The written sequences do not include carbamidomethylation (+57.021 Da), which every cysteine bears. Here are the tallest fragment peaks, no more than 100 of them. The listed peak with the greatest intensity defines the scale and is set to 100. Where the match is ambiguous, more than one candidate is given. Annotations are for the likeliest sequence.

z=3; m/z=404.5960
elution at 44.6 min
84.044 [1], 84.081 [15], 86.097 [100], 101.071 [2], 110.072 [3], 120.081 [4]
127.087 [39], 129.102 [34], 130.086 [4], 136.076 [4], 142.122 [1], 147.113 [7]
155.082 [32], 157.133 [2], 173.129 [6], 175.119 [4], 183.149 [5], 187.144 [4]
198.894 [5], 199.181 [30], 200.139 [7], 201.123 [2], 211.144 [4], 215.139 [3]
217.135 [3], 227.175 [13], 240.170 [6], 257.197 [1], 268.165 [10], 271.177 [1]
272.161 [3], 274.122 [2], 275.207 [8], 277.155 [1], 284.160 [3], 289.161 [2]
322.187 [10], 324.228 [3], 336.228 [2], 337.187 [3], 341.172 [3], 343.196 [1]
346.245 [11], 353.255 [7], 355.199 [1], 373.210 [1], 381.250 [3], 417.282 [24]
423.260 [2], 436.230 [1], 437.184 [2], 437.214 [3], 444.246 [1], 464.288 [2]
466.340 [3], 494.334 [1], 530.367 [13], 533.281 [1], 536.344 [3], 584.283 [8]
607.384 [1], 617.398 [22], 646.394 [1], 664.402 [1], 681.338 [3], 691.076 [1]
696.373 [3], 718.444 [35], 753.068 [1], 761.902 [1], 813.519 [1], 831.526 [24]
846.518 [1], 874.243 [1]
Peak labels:
y1 147.113
y2 275.207
y3 346.245
y4 417.282
y5 530.367
y6 617.398
y7 718.444
y8 831.526
b2 155.082
b3 268.165
b4 381.250
b5 494.334
y1-18 129.102
y1-17 130.086
y2-18 257.197
y8-18 813.519
b7-18 664.402
a2 127.087
a3 240.170
a4 353.255
a5 466.340
int(SL-28) 173.129
int(PL-28) 183.149
int(LT-28) 187.144
int(LI-28) 199.181
int(AK) 200.139
int(SL) 201.123
int(PL) 211.144
int(LT) 215.139
int(LI) 227.175
int(AAK) 271.177
int(SLA) 272.161
int(PLI) 324.228
int(SLAA) 343.196
int(TSLA) 373.210
immonium K-17 84.081
immonium L/I 86.097
Top hit: GPLILTSLAAKK
Reliability: confident
Competing matches: nothing close
Mods: none; Elemental formula: C56H102N14O15; Cleavages seen: 10 of 11; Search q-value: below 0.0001; Observed mass: 1210.766 Da

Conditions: The sample analysed here came from Schistosoma mansoni. Conditions of this sample: material: esophageal fragment; time: adult, 45 days after mouse infection. Digested with trypsin.